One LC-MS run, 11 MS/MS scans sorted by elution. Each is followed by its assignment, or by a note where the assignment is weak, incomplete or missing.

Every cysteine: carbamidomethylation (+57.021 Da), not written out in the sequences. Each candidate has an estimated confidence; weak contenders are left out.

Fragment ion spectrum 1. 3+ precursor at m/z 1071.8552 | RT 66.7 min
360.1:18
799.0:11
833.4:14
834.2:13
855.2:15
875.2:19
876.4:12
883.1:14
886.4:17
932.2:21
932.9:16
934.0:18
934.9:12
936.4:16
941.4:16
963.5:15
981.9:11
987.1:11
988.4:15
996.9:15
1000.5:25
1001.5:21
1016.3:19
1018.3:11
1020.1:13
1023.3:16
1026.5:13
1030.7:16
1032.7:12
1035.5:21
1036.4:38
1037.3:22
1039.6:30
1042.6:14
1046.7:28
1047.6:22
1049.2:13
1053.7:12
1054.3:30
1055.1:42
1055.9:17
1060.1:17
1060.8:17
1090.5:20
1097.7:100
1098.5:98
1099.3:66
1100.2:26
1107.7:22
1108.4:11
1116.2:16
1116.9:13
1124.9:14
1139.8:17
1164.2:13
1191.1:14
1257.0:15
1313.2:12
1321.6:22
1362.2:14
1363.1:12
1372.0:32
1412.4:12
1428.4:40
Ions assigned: y3 +ANR 360.1 | y8 886.4 | y9 +N 1000.5 | y19^2 996.9 | y20^2 +W 1090.5 | y21^2 +V 1139.8 | b8 936.4 | b9 +V 1035.5 | b17^2 941.4 | b20^2 +SNM 1107.7 | b23^2 +NAN 1257.0 | b22-H2O^2 1191.1 | b25-H2O^2 1362.2 | b24^2 or a11 1321.6
Ranked matches:
1. LNDHFPLVVWQTGSGTQ(deam)SNMNANEVIANR | 0.40
2. LNDHFPLVVWQTGSGTQSN(deam)MNANEVIANR | 0.20
3. LNDHFPLVVWQ(deam)TGSGTQSNMNANEVIANR | 0.10
4. LNDHFPLVVWQTGSGTQSNMN(deam)ANEVIANR | 0.10
Measured neutral mass: 3212.544 Da

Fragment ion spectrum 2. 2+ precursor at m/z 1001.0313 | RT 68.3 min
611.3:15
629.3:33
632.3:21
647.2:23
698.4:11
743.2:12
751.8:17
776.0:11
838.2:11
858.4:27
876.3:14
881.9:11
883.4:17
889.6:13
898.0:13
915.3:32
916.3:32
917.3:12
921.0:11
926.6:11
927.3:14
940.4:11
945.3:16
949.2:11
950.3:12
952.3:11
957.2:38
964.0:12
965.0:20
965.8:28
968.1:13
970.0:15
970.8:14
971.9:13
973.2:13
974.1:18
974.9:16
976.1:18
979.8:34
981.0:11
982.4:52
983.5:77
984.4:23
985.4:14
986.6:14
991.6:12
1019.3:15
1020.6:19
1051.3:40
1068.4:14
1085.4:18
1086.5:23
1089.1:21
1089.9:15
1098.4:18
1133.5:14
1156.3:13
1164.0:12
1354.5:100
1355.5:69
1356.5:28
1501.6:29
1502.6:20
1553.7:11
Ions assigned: y6 632.3 | y9 +GPE 915.3 | y11 +GI 1085.4 | y14 +PGD 1354.5 | y15 +F 1501.6 | b6 647.2 | b11 1086.5 | b16 1553.7 | b6-H2O or y13^2 629.3 | y8 or y17^2 858.4 | y11-NH3 or b11-H2O 1068.4 | y14 M+1 1355.5 | y15 M+1 1502.6
Ranked matches:
1. ITATLFPGDGIGPEIAN(deam)SVK | 0.75
Measured neutral mass: 2000.048 Da

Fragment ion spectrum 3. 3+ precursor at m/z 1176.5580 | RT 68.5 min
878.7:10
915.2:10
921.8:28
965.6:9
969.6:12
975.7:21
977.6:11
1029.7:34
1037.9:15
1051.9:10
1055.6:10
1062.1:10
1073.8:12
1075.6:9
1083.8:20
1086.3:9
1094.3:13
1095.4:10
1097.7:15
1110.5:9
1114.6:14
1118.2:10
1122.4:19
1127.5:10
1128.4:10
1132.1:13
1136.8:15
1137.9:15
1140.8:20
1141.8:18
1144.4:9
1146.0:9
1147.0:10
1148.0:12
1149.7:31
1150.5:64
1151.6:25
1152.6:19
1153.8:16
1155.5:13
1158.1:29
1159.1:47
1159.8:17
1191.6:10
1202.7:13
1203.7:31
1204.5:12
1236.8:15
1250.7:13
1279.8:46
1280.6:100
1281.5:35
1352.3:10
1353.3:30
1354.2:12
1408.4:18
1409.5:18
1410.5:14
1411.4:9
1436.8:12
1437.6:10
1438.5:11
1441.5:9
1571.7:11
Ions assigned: no ion series assigned
Ranked matches: none found
Measured neutral mass: 3526.652 Da

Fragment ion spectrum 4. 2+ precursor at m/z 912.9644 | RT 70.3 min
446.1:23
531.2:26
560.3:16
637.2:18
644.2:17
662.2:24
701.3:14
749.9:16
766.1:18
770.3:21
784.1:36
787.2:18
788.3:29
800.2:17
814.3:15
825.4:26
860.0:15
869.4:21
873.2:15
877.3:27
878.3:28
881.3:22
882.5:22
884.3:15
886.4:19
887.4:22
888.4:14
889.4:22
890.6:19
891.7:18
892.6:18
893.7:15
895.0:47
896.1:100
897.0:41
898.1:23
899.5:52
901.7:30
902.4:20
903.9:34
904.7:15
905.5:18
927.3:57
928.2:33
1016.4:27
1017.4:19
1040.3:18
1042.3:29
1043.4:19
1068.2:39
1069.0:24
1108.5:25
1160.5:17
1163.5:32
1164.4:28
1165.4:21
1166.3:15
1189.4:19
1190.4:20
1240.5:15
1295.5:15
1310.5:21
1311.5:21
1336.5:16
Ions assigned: y4 446.1 | y7 +NNL 787.2 | y9 +ND 1016.4 | y10 +F 1163.5 | y11 +F 1310.5 | b7 662.2 | b7-H2O 644.2 | prec-H2O^2 903.9 | y9 M+1 1017.4 | y10 M+1 1164.4 | y11 M+1 1311.5
Ranked matches:
1. TGLATAFFNDNNLSLAR | 0.70
Measured neutral mass: 1823.914 Da

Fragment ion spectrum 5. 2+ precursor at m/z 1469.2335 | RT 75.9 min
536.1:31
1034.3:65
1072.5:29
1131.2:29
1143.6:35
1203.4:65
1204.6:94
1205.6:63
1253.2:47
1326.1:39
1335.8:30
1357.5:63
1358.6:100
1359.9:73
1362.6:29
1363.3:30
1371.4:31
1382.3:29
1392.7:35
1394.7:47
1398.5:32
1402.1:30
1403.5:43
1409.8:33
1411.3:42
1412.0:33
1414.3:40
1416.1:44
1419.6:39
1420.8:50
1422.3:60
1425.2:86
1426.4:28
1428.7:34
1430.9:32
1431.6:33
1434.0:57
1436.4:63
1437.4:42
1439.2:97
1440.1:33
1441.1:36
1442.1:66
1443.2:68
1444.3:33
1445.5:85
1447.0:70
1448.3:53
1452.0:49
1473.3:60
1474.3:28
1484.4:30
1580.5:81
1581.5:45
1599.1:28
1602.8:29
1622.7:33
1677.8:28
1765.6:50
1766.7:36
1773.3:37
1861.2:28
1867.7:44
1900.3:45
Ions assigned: y4 536.1 | y9 1034.3 | y12 +PLL 1357.5 | y24^2 1362.6 | b12 1335.8
Ranked matches:
1. VIENANVIM(ox)ATYEDPLLGDVQVYPEK with an M+1 precursor | 0.30
Measured neutral mass: 2936.452 Da (M+1 peak)

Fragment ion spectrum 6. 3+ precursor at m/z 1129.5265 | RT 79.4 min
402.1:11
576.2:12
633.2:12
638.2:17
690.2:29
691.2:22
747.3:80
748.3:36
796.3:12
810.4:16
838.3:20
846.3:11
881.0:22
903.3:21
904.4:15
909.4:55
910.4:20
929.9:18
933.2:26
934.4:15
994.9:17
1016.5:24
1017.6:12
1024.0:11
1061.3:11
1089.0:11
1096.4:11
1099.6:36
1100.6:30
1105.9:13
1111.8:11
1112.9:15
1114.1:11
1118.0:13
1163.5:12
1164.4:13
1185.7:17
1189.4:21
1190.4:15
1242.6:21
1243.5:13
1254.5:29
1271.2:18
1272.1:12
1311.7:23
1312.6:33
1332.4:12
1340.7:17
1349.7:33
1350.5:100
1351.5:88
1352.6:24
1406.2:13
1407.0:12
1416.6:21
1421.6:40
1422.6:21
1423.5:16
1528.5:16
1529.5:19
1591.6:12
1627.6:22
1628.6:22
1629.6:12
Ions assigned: y4 402.1 | y6 +SS 576.2 | y7 +G 633.2 | y8 +G 690.2 | y9 +G 747.3 | y10 +V 846.3 | y11 +S 933.2 | y12 +Q 1061.3 | y19^2 929.9 | y20^2 +E 994.9 | y22^2 +PL 1099.6 | y25^2 +DGN 1242.6 | y27^2 +DV 1349.7 | b8 903.3 | b11 +DGN 1189.4 | b14 +PLE 1528.5 | b15 +V 1627.6 | b21^2 1163.5 | b23^2 +QS 1271.2 | y28^2 or b27^2 1406.2 | y9 M+1 748.3 | b8 M+1 904.4 | y11 M+1 934.4 | b11 M+1 1190.4 | b14 M+1 1529.5 | b15 M+1 1628.6
Ranked matches:
1. TDEMVLDVDGNPLEVGSEYYVQSVGGGSSSPAK | 0.90
Molecular formula: C144H224N36O56S; Monoisotopic mass: 3385.5508 Da; Explained intensity: 39%; Measured neutral mass: 3385.558 Da

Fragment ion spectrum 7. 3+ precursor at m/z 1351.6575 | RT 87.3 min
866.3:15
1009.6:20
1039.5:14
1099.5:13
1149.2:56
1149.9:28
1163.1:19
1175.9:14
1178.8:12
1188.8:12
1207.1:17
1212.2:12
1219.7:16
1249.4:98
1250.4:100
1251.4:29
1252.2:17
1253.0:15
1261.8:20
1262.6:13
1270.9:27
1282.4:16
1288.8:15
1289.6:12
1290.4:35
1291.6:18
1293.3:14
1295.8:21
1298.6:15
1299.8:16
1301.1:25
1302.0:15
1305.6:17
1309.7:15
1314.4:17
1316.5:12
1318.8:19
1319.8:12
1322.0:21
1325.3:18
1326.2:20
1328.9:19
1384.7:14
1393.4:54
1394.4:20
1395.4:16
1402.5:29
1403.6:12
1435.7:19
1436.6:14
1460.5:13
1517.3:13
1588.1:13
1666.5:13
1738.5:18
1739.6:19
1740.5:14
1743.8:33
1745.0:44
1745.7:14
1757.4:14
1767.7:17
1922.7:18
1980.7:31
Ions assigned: y9 1039.5 | y11 +PL 1249.4 | y13 +SV 1435.7 | y26^2 1325.3 | b27^2 1402.5 | b32^2 1666.5 | b27-H2O^2 1393.4 | y13 M+1 1436.6
Ranked matches:
1. YHTTITDLMNVNAMGSTAISPGDILSVPLSACTSNFPR with an M+1 precursor | 0.35
2. YHTTITDLMN(deam)VNAMGSTAISPGDILSVPLSACTSNFPR | 0.15
3. YHTTITDLMNVN(deam)AMGSTAISPGDILSVPLSACTSNFPR | 0.05
Measured neutral mass: 4051.951 Da (M+1 peak)

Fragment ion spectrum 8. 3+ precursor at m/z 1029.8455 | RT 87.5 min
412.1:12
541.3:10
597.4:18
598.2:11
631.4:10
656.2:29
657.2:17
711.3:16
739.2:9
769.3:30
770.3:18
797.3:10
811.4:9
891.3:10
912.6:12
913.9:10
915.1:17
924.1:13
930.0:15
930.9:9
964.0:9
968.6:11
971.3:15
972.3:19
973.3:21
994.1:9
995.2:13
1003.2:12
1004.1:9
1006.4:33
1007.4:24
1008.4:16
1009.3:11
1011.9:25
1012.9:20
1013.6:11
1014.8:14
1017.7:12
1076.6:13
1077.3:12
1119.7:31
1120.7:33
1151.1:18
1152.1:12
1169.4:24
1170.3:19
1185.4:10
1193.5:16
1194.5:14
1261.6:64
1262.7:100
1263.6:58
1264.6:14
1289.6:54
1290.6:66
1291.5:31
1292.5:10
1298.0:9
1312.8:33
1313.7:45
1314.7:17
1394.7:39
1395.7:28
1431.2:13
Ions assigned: y7 811.4 | y10 +PWV 1193.5 | y10^2 597.4 | y20^2 1119.7 | y21^2 +V 1169.4 | y24^2 +TGE 1312.8 | y25^2 +Y 1394.7 | y25^3 930.0 | b18^2 891.3 | y10 M+1 1194.5
Ranked matches:
1. N(deam)GGAYTGEVSAEM(ox)LVDLGIPWVIIGHSER | 0.35
2. NGGAYTGEVSAEM(ox)LVDLGIPWVIIGHSER with an M+1 precursor | 0.35
Measured neutral mass: 3086.515 Da

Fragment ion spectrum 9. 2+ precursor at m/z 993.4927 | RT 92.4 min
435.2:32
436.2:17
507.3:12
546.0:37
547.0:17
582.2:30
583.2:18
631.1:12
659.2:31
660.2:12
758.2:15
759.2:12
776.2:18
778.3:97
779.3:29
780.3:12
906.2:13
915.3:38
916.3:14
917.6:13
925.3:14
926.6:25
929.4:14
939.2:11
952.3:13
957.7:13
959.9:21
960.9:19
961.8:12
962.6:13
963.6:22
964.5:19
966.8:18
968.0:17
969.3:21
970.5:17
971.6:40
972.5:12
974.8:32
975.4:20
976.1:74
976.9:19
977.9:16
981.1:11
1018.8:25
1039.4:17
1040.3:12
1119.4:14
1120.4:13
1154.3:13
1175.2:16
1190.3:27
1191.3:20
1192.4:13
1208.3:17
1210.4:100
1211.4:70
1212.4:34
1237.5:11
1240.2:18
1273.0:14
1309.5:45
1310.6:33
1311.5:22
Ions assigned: y3 +FIR 435.2 | y4 +F 582.2 | y6 +PV 778.3 | y7 +F 925.3 | y8 +N 1039.4 | y10 +GN 1210.4 | y11 +V 1309.5 | b7 776.2 | b5-H2O 546.0 | b6-H2O 659.2 | b7-H2O 758.2 | y6 M+1 779.3 | y8 M+1 1040.3 | y10 M+1 1211.4 | y11 M+1 1310.6
Ranked matches:
1. EGN(deam)FDIVGNNFPVFFIR | 0.99
Molecular formula: C94H132N22O26; Monoisotopic mass: 1984.9683 Da; Explained intensity: 39%; Measured neutral mass: 1984.971 Da

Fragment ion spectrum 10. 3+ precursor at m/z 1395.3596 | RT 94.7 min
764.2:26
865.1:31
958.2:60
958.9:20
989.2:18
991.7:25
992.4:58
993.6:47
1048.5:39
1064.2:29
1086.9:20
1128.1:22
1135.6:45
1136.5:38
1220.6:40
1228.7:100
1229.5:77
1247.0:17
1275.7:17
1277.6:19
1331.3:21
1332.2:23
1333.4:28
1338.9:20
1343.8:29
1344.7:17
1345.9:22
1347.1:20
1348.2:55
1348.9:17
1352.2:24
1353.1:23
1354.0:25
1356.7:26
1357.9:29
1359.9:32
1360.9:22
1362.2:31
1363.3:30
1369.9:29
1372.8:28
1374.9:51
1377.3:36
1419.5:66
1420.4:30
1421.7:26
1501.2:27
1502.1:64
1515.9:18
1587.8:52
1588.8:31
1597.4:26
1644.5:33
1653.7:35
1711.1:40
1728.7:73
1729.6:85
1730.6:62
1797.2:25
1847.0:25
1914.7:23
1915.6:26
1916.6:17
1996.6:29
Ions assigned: y8 764.2 | y10 +LN(deam) 992.4 | y13 +QEI 1362.2 | y14 +G 1419.5 | y17 +PIV 1728.7 | y18 +W 1914.7 | y29^2 1501.2 | b21^2 1135.6 | b22^2 +W 1228.7 | b30^2 1653.7 | b31^2 +N(deam) 1711.1 | b33^2 +GD 1797.2 | b24^2 or y26^2 1333.4 | y31^2 or b29-H2O^2 1587.8 | y13 M+1 1363.3 | y14 M+1 1420.4 | y17 M+1 1729.6 | y18 M+1 1915.6
Ranked matches:
1. FSNYEAWLGDPTHIGPSAQVVWPIVGQEILN(deam)GDVGGGFR | 0.75
2. FSNYEAWLGDPTHIGPSAQVVWPIVGQ(deam)EILNGDVGGGFR | 0.15
Measured neutral mass: 4183.057 Da

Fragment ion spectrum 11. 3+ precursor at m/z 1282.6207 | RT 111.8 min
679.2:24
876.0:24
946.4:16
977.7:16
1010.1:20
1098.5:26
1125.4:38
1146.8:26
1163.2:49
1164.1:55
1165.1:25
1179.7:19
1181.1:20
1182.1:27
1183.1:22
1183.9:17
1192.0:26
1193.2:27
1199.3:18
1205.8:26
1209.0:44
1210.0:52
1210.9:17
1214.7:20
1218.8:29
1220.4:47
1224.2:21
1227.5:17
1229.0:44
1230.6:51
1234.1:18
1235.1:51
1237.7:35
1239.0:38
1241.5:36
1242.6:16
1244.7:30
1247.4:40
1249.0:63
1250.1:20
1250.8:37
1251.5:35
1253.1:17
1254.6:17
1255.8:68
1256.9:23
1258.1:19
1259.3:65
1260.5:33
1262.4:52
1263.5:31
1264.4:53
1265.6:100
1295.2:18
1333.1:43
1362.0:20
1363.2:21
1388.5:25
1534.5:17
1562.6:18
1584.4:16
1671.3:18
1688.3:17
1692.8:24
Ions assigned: y9 977.7 | y23^2 1227.5 | b7 679.2 | b26^2 1241.5 | y11-H2O 1244.7 | b22-H2O^2 1010.1 | b25-H2O^2 1182.1
Ranked matches:
1. VTPQPGVPSEEAGAAVAAESSTGTWTTVWTDGLTSLDR with an M+1 precursor | 0.50
Measured neutral mass: 3844.840 Da (M+1 peak)

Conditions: Cleaved with trypsin. Dissociation method: CID. Fragment masses are of low resolution, good to about 0.5 m/z.